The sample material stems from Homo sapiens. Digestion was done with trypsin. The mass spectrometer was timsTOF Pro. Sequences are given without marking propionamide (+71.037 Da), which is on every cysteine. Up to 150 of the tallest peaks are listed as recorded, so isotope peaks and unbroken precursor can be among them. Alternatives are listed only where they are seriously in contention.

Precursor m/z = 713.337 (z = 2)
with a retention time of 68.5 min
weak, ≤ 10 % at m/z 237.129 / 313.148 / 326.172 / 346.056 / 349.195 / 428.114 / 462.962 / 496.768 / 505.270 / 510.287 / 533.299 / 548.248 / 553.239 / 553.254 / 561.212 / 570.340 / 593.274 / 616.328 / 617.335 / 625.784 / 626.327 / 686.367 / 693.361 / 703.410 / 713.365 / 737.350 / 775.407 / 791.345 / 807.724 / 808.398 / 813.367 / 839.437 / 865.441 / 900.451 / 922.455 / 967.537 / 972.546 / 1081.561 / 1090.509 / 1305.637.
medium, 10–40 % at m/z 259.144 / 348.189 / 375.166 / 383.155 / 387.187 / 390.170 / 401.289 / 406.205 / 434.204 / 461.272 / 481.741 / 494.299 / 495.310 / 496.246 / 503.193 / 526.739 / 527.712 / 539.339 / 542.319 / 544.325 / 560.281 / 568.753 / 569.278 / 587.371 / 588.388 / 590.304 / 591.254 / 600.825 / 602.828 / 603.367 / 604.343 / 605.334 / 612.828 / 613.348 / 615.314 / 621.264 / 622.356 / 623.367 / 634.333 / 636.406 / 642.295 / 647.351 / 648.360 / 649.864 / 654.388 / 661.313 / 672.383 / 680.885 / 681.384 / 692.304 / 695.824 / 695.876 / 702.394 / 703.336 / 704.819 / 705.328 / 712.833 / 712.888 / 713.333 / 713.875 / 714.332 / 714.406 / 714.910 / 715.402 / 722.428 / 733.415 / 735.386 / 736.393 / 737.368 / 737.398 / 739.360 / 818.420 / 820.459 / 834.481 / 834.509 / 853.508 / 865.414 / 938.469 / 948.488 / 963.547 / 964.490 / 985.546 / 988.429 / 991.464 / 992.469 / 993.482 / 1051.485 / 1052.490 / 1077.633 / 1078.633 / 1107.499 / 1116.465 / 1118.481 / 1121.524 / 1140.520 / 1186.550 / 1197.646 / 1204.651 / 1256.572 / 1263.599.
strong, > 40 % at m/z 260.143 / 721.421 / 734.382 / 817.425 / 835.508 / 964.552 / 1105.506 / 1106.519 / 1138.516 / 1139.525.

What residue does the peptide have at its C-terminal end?
Lysine [K].

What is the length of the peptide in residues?
Length: 12 residues.

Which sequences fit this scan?
CISDAMSWLNSK 0.99

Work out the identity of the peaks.
260.143 [a(2)], 348.189 [y(3)], 349.195 [y(3) 13C], 375.166 [b(3)], 461.272 [y(4)], 647.351 [y(5)], 704.819 [precursor-NH3^2], 734.382 [y(6)], 735.386 [y(6) 13C], 865.414 [y(7)], 1051.485 [y(9)], 1138.516 [y(10)], 1139.525 [y(10) 13C], 1140.520 [y(10) 13C2]

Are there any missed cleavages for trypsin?
Count: 0.

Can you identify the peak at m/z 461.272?
The m/z 461.272 peak is y(4), meaning the last 4 residues (LNSK), charge 1+.

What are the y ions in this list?
y3, y4, y5, y6, y7, y9 and y10.

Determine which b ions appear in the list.
b3.